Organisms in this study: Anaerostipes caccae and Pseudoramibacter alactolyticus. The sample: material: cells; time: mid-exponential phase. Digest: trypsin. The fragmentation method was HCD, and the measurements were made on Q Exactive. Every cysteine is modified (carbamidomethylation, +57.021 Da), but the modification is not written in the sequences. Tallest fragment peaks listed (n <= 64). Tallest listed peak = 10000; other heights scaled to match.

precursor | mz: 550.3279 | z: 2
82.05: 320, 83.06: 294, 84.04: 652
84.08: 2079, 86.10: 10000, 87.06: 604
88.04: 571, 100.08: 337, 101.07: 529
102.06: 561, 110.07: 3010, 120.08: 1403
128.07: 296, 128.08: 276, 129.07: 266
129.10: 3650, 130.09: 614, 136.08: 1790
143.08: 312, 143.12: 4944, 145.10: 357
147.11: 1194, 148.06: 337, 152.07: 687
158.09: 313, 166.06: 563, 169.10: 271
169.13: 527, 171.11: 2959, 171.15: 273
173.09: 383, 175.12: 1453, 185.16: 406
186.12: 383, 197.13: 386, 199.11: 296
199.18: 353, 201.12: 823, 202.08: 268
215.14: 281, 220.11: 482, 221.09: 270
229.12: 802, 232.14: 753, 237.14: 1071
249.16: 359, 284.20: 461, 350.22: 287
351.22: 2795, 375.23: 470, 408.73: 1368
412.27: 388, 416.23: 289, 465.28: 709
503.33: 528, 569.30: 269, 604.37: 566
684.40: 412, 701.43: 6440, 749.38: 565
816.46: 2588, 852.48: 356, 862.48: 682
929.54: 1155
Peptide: GIIDPTKVTR (0.99)
Elemental formula: C48H86N14O15 | Monoisotopic mass: 1098.6397 Da | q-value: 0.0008 | Source protein: Chaperonin GroEL (groL, E6MF26) | Measured neutral mass: 1098.641 Da
Peak labels:
immonium K-NH3	84.08
immonium L/I	86.10
immonium D	88.04
a2	143.12
y1-NH3	158.09
b2	171.11
y1	175.12
int PT	199.11
int VT	201.12
int ID	229.12
b3	284.20
y6²⁺	351.22
y3	375.23
y7²⁺	408.73
y8²⁺	465.28
y4	503.33
y5	604.37
y6-NH3	684.40
y6	701.43
y7	816.46
y8	929.54